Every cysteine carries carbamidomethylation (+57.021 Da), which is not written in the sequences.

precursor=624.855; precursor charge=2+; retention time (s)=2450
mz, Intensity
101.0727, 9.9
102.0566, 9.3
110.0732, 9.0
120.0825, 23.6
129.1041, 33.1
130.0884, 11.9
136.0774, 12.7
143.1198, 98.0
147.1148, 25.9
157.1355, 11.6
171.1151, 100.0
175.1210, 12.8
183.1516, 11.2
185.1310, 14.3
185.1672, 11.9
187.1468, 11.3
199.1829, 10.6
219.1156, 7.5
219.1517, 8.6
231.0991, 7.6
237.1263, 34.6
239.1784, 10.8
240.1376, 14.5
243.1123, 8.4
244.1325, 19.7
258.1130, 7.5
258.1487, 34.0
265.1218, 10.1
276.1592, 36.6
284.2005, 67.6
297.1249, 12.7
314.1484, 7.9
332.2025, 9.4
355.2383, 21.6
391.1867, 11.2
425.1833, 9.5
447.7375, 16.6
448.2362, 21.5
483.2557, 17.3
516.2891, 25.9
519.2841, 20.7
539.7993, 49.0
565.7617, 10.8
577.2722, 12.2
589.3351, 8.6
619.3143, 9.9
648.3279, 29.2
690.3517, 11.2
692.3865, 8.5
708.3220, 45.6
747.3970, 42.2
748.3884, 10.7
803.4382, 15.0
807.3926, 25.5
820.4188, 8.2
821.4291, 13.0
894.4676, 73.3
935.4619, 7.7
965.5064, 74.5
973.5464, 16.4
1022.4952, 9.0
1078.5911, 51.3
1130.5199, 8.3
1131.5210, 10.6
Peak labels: {"102.0566": "imm. E", "120.0825": "imm. F", "129.1041": "y1-H2O", "130.0884": "y1-NH3", "143.1198": "a2", "147.1148": "y1", "157.1355": "int LA-CO", "171.1151": "b2", "185.1310": "int LA", "219.1156": "int AF", "244.1325": "int KD", "258.1487": "y2-H2O", "276.1592": "y2", "284.2005": "b3", "332.2025": "int LAF", "355.2383": "b4", "391.1867": "y3", "447.7375": "y7(2+)", "483.2557": "y8(2+)", "519.2841": "y4", "539.7993": "y9(2+)", "589.3351": "y10(2+)", "648.3279": "y5", "747.3970": "y6", "894.4676": "y7", "965.5064": "y8", "973.5464": "b9", "1078.5911": "y9"}
First choice: AVLAFVEKDEK, firm
Chemical formula: C57H93N13O18
Calculated monoisotopic mass: 1247.6762 Da
Protein match: P-type Ca(2+) transporter (RAK27_13130, A0AAW9K151)
Residues: 407-417
Taxon: Carnobacterium maltaromaticum

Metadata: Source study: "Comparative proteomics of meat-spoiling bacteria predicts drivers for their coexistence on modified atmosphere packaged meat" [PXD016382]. Sample details: material: bacterial cells; medium: meat simulation medium; time: exponential growth phase. The digestion used trypsin. These are HCD spectra acquired on Q Exactive HF-X.